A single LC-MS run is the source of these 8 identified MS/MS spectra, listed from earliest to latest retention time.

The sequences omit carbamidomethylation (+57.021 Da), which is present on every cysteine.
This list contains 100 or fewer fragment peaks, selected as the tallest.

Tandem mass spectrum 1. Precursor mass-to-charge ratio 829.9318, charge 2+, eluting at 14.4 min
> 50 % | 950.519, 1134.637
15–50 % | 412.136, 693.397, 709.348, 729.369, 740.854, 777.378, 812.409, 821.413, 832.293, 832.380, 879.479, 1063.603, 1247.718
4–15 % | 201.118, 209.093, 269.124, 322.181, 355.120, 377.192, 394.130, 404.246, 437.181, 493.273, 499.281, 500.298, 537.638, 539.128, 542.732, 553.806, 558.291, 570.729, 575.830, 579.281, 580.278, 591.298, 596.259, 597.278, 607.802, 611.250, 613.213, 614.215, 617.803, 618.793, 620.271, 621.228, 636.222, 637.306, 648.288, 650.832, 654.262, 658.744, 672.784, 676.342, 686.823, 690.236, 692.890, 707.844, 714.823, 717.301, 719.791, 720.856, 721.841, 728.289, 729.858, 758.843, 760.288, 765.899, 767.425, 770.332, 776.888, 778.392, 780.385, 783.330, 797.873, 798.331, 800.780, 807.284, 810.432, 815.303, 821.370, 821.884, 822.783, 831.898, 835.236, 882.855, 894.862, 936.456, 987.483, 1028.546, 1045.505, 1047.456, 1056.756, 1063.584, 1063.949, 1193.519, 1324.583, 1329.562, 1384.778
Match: NCHLAIAPNHAVVSR - probable
Species: Mus musculus
Peaks accounted for: {"879.48": "y8", "950.52": "y9", "1063.60": "y10", "1134.64": "y11", "1247.72": "y12", "1384.78": "y13", "692.89": "y13++", "412.14": "b3", "596.26": "b5", "709.35": "b6", "780.39": "b7", "394.13": "b3-H2O", "821.41": "p-NH3++"}

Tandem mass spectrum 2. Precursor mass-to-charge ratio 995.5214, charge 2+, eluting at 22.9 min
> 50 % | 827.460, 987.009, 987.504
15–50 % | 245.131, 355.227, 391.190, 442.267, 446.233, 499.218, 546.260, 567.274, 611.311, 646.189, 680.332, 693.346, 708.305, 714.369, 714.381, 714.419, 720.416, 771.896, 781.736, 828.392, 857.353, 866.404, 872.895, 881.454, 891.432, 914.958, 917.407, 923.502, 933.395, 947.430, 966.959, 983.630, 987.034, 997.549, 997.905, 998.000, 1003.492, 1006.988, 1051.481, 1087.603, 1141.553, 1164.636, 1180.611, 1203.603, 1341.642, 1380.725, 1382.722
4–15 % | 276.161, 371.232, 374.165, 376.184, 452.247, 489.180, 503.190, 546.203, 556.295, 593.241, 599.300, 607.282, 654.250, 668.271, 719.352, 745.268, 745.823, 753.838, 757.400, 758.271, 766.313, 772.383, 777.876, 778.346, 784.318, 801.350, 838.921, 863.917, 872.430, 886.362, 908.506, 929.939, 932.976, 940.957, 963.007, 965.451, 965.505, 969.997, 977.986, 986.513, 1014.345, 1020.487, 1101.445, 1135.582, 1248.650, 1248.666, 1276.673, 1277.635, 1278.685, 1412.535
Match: KTFAYTNHTVLPEALER - probable
Species: Mus musculus
Peaks accounted for: {"714.38": "y6", "827.46": "y7", "1164.64": "y10", "1278.69": "y11", "771.90": "y13++", "611.31": "b5", "1276.67": "b11", "908.51": "y8-H2O", "872.43": "y15-NH3++", "1248.67": "a11", "986.51": "p-H2O++", "987.01": "p-NH3++", "987.50": "p-NH3++ isotope"}

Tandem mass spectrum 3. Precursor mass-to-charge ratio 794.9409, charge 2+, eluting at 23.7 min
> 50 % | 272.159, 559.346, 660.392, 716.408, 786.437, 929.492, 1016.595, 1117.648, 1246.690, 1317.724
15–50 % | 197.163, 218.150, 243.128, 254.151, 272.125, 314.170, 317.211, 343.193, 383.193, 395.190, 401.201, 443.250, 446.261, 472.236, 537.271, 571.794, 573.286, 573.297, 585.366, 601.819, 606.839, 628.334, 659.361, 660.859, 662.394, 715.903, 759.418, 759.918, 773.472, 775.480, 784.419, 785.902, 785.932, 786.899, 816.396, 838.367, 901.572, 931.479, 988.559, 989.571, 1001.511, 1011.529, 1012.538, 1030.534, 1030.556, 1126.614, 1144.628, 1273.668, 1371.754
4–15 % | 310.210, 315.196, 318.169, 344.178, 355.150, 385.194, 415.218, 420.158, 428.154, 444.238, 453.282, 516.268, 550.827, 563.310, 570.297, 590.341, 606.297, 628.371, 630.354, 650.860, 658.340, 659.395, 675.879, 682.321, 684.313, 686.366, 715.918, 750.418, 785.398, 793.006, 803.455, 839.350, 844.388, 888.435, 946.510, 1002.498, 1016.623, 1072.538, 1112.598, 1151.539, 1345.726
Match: ASLAETDKITLEVAK - secure
Species: Mus musculus
Peaks accounted for: {"218.15": "y2", "446.26": "y4", "559.35": "y5", "660.39": "y6", "773.47": "y7", "901.57": "y8", "1016.60": "y9", "1117.65": "y10", "1246.69": "y11", "1317.72": "y12", "659.36": "y12++", "715.90": "y13++", "759.42": "y14++", "272.16": "b3", "343.19": "b4", "472.24": "b5", "573.29": "b6", "816.40": "b8", "929.49": "b9", "1030.53": "b10", "1371.75": "b13", "686.37": "b13++", "650.86": "y12-NH3++", "750.42": "y14-H2O++", "254.15": "b3-H2O", "1012.54": "b10-H2O", "1126.61": "b11-NH3", "563.31": "b11-H2O++", "628.33": "b12-NH3++", "785.93": "p-H2O++", "786.44": "p-NH3++", "314.17": "int LAE", "344.18": "int TLE", "401.20": "int SLAE", "415.22": "int LAET", "443.25": "int TLEV", "759.92": "y14++ isotope"}

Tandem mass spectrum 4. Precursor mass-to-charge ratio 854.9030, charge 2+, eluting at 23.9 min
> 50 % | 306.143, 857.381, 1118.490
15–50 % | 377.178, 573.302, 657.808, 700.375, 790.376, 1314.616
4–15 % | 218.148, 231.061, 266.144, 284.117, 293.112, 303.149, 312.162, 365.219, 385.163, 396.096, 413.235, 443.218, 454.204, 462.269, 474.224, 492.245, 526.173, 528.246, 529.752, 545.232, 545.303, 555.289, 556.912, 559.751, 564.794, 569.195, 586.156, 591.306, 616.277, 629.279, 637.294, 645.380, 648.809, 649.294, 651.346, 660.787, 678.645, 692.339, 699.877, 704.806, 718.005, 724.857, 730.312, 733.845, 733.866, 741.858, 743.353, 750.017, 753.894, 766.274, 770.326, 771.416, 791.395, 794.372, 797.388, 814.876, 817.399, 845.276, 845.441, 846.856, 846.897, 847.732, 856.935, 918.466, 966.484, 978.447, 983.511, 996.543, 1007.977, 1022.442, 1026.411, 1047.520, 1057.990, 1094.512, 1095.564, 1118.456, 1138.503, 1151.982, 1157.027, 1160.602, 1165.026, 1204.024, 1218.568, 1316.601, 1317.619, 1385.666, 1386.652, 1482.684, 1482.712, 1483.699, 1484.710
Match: EPPAPVPYQNYYDR - secure
Species: Mus musculus
Peaks accounted for: {"616.28": "y4", "730.31": "y5", "1118.49": "y8", "559.75": "y8++", "1314.62": "y10", "657.81": "y10++", "1385.67": "y11", "1482.71": "y12", "741.86": "y12++", "790.38": "y13++", "492.25": "b5", "591.31": "b6", "648.81": "y10-H2O++", "649.29": "y10-NH3++", "306.14": "b3-H2O", "377.18": "b4-H2O", "573.30": "b6-H2O", "365.22": "int PAPV", "462.27": "int PPAPV"}

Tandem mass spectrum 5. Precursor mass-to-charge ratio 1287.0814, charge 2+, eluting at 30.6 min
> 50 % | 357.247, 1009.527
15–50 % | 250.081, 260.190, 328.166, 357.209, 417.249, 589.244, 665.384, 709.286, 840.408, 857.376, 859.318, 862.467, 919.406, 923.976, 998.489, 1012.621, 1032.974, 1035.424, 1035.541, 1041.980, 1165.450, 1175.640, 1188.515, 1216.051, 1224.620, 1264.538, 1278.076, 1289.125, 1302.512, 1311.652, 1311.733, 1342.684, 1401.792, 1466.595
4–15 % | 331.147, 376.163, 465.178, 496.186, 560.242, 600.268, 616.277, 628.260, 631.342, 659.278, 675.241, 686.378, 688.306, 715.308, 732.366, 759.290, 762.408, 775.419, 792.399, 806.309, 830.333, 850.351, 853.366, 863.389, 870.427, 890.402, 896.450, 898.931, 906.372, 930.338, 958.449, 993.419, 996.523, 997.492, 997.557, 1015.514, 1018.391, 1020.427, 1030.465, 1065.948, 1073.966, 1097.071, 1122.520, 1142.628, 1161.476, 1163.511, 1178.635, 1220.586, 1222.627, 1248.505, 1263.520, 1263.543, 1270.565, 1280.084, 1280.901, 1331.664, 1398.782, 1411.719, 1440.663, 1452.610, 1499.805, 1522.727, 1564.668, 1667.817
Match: AQMQEAM[Oxidation]TQEVSDVFSDTTTPIK - probable
Species: Mus musculus
Peaks accounted for: {"357.25": "y3", "775.42": "y7", "862.47": "y8", "1009.53": "y9", "331.15": "b3", "659.28": "b6", "806.31": "b7", "1035.42": "b9", "1263.54": "b11", "1564.67": "b14", "1018.39": "b9-NH3", "1278.08": "p-H2O++"}

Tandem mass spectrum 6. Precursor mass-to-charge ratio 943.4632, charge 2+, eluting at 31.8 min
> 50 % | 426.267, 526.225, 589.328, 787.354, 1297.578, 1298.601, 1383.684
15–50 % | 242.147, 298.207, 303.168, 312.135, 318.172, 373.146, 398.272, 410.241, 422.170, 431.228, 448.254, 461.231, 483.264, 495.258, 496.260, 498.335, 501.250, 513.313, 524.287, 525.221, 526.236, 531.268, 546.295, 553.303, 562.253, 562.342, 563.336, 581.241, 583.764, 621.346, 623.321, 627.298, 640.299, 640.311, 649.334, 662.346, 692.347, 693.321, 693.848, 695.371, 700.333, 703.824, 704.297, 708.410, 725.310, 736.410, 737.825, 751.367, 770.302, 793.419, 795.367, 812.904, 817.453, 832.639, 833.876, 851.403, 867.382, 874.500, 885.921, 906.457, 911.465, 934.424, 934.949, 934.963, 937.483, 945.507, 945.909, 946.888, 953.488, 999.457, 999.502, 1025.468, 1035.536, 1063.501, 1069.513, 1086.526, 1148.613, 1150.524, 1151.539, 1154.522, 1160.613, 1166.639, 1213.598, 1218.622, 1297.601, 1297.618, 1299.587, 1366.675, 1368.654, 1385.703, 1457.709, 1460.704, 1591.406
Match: ALIQYFSPYVSADM[Oxidation]HK - probable
Species: Mus musculus
Peaks accounted for: {"704.30": "y6", "1063.50": "y9", "1150.52": "y10", "1297.58": "y11", "851.40": "y14++", "298.21": "b3", "426.27": "b4", "589.33": "b5", "736.41": "b6", "640.30": "y11-H2O++", "398.27": "a4", "934.95": "p-NH3++"}

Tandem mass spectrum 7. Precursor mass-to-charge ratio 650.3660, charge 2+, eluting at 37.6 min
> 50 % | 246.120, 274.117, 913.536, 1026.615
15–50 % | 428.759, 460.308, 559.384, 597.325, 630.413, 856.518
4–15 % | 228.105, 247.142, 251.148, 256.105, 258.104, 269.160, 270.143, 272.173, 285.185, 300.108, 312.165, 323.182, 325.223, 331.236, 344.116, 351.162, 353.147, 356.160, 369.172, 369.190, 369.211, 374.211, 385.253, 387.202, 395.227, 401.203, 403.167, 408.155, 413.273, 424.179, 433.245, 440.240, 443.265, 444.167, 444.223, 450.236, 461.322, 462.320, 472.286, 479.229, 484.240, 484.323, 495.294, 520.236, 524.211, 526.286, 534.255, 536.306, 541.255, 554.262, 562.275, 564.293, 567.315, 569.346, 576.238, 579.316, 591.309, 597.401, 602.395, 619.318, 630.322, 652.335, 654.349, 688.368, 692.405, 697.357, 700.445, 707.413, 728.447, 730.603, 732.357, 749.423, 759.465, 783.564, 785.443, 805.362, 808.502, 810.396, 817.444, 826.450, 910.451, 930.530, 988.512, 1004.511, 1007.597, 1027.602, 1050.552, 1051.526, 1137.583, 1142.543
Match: SWLGPEAVSLLK - secure
Species: Mus musculus
Peaks accounted for: {"460.31": "y4", "559.38": "y5", "630.41": "y6", "759.47": "y7", "856.52": "y8", "428.76": "y8++", "913.54": "y9", "1026.62": "y10", "274.12": "b2", "387.20": "b3", "444.22": "b4", "256.11": "b2-H2O", "369.19": "b3-H2O", "246.12": "a2", "413.27": "int VSLL", "484.24": "int PEAVS", "597.33": "int PEAVSL"}

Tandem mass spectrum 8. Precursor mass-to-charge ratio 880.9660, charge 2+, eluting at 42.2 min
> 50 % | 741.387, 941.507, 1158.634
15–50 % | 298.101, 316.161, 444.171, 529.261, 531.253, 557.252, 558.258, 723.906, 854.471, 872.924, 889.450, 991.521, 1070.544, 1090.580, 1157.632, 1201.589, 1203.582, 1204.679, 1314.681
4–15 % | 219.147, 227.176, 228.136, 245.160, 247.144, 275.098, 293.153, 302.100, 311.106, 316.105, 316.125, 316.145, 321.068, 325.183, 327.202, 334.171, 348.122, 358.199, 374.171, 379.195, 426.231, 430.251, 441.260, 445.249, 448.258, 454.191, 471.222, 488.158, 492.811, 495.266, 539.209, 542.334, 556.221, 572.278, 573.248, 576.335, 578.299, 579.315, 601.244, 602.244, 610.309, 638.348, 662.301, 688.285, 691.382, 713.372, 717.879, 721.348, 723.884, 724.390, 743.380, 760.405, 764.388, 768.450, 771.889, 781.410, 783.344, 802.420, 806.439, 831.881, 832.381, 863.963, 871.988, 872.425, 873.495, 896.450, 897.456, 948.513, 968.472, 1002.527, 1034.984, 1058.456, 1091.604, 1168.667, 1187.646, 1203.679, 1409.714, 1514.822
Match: FVSILMESIPLPDRGS - secure
Species: Mus musculus
Peaks accounted for: {"531.25": "y5", "741.39": "y7", "854.47": "y8", "941.51": "y9", "1070.54": "y10", "1201.59": "y11", "1314.68": "y12", "247.14": "b2", "334.17": "b3", "691.38": "b6", "316.16": "b3-H2O", "542.33": "b5-H2O", "802.42": "b7-H2O", "889.45": "b8-H2O", "1002.53": "b9-H2O", "219.15": "a2", "348.12": "int MES", "374.17": "int LME", "445.25": "int SILM"}
Probably co-isolated: GDEEGIPAVVIDMSGLR, 2+, precursor 879.44. Ions: b3 302.10, b5 488.16, b6 601.24, y11 1157.63

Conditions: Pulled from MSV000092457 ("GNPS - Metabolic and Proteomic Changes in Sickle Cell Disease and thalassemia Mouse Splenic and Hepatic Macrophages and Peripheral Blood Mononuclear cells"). Source organism: Mus musculus. The study asks how macrophage metabolism and proteome are reprogrammed in two mouse models of beta-globin disorders: Berkeley sickle cell mice (Berk-ss) and beta-thalassemia mice (Hbbth3/+). Both are compared with background C57BL6/J mice. Spleen macrophages, liver macrophages and peripheral blood mononuclear cells were profiled by metabolomics and proteomics. Experimental condition: material: spleen macrophages; health: beta-thalassemia; genotype: Hbbth3/+ (heterozygous beta1/beta2 globin deletion). For digestion, trypsin was used. The data come from timsTOF Pro 2.